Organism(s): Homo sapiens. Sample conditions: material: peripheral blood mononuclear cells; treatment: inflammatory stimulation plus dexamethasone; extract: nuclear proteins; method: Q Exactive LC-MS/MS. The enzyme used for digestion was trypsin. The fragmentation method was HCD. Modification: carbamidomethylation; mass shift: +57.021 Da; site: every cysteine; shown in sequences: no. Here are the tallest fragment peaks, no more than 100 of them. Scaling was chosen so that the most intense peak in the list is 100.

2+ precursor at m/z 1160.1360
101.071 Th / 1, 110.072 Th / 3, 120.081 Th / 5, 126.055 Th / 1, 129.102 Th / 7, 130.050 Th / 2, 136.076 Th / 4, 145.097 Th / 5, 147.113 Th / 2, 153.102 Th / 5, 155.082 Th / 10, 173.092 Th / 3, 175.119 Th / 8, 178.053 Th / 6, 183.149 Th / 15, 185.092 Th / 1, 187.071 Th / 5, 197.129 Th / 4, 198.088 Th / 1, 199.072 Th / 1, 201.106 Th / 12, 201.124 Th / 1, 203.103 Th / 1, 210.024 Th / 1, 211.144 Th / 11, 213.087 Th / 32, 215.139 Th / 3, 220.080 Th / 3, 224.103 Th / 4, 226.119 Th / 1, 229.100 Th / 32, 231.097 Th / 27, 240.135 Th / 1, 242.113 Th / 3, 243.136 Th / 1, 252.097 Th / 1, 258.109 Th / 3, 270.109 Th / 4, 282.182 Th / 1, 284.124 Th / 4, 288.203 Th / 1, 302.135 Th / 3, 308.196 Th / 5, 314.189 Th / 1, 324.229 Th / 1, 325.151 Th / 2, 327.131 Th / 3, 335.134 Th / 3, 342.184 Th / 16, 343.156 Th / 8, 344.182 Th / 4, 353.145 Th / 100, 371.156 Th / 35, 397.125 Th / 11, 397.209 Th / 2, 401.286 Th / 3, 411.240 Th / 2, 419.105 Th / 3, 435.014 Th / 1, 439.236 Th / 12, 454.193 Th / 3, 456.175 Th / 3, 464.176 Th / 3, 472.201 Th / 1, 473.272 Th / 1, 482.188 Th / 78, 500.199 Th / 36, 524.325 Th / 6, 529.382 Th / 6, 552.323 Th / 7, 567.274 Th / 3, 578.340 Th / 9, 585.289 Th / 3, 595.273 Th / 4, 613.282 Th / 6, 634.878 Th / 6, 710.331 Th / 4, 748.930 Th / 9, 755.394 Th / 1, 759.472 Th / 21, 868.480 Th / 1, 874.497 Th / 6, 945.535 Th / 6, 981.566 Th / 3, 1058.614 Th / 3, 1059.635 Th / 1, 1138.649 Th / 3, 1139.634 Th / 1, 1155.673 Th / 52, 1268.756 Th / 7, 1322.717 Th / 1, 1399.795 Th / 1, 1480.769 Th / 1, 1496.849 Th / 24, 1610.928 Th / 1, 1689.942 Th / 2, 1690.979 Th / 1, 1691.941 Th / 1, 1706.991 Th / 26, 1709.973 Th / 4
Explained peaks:
175.119 → y1 +R
288.203 → y2 +I
401.286 → y3 +L
529.382 → y4 +K
759.472 → y6 +TE
874.497 → y7 +D
945.535 → y8 +A
1058.614 → y9 +L
1155.673 → y10 +P
578.340 → y10++
1268.756 → y11 +L
634.878 → y11++
1399.795 → y12 +M
1496.849 → y13 +P
748.930 → y13++
1706.991 → y15 +PL
199.072 → b2 +[-17.0265]-QS
270.109 → b3 +A
371.156 → b4 +T
500.199 → b5 +E
613.282 → b6 +I
710.331 → b7 +P
1138.649 → y10-NH3
252.097 → b3-H2O
353.145 → b4-H2O
482.188 → b5-H2O
595.273 → b6-H2O
242.113 → a3
472.201 → a5
585.289 → a6
145.097 → internal-AT-CO
155.082 → internal-AT-H2O
173.092 → internal-AT
183.149 → internal-IP-CO
187.071 → internal-AD
201.106 → internal-PM-CO
203.103 → internal-TE-CO
211.144 → internal-IP
213.087 → internal-TE-H2O
215.139 → internal-EI-CO
229.100 → internal-PM
231.097 → internal-TE
243.136 → internal-EI
282.182 → internal-PLA
284.124 → internal-ATE-H2O
302.135 → internal-ATE
308.196 → internal-PLP
324.229 → internal-IPL
342.184 → internal-LPM
344.182 → internal-TEI
397.209 → internal-PLAD
439.236 → internal-PLPM
552.323 → internal-PLPML
101.071 → immonium Q
Likeliest peptide: [-17.0265]-QSATEIPLPMLPLADTEKLIR (0.99)
Mods: cyclisation to pyroglutamate on the N-terminus
Explained intensity: 84%
Bond coverage: 18 of 20
Protein match: Septin-1 (SEPTIN1, Q8WYJ6)
Taxon: Homo sapiens
Residues whose order the peaks leave open: Q1-S2, T16-E17